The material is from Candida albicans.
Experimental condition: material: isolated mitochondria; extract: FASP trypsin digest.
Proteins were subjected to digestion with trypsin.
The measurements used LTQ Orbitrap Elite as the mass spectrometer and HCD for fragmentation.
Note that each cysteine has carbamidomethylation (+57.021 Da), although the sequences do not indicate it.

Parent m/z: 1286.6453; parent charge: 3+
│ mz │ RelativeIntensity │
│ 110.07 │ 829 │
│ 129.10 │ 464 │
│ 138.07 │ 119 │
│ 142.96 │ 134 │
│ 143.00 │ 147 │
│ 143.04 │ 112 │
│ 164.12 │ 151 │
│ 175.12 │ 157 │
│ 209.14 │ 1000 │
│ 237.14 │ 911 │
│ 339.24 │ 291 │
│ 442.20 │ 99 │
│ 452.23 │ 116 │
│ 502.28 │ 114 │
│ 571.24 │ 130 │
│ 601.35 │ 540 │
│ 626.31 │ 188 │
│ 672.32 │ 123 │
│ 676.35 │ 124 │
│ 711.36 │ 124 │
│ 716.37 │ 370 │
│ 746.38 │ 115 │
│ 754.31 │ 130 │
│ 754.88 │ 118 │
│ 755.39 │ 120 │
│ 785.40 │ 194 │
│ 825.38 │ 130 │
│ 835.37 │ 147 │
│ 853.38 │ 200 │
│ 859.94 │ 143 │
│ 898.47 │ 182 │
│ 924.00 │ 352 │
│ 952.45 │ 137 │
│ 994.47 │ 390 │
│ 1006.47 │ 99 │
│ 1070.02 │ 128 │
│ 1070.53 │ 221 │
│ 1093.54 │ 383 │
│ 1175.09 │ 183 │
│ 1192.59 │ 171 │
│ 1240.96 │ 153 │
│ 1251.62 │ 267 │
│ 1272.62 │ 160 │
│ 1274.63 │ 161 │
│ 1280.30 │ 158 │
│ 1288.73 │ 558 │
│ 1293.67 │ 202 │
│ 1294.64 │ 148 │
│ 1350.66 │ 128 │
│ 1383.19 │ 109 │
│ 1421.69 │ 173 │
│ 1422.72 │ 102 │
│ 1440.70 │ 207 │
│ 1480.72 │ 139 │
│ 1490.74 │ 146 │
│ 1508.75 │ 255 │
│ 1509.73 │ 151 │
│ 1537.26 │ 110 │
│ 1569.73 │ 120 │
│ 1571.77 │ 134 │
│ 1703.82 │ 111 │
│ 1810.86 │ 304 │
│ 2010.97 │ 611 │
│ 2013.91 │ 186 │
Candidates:
1) HVGTGGYLLTHDVASPLKPTN(deam)EEFTVVYDDVAQQR	highly likely
Mods: deamidation on N21 | Molecular formula: C171H261N45O57 | Matched intensity: 66% | Backbone bonds with an ion: 22 of 34 | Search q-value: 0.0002 | Source protein: Dolichyl-phosphate-mannose--protein mannosyltransferase 4 (PMT4, Q59X23) | Taxon: Candida albicans | Neutral mass: 3856.914 Da | Order not shown by the fragments: G3-G5, G6-Y7, T10-D12, P16-L17, P19-E22, Y28-D29, A32-Q34
Explained peaks: 175.12 [y1], 502.28 [y4], 601.35 [y5], 716.37 [y6], 994.47 [y8], 1093.54 [y9], 1192.59 [y10], 1293.67 [y11], 1440.70 [y12], 1569.73 [y13], 1006.47 [y17++], 1070.53 [y18++], 1480.72 [y26++], 1537.26 [y27++], 1703.82 [y30++], 1240.96 [y34+++], 237.14 [b2], 452.23 [b5], 672.32 [b7], 785.40 [b8], 898.47 [b9], 1251.62 [b12], 626.31 [b12++], 1350.66 [b13], 1421.69 [b14], 711.36 [b14++], 1508.75 [b15], 754.88 [b15++], 859.94 [b17++], 924.00 [b18++], 1383.19 [b26++], 1571.77 [b29++], 1422.72 [y12-H2O], 1490.74 [b15-H2O], 1274.63 [b24-NH3++], 209.14 [a2], 339.24 [internal PLK], 110.07 [imm. H], 755.39 [b15++ iso1]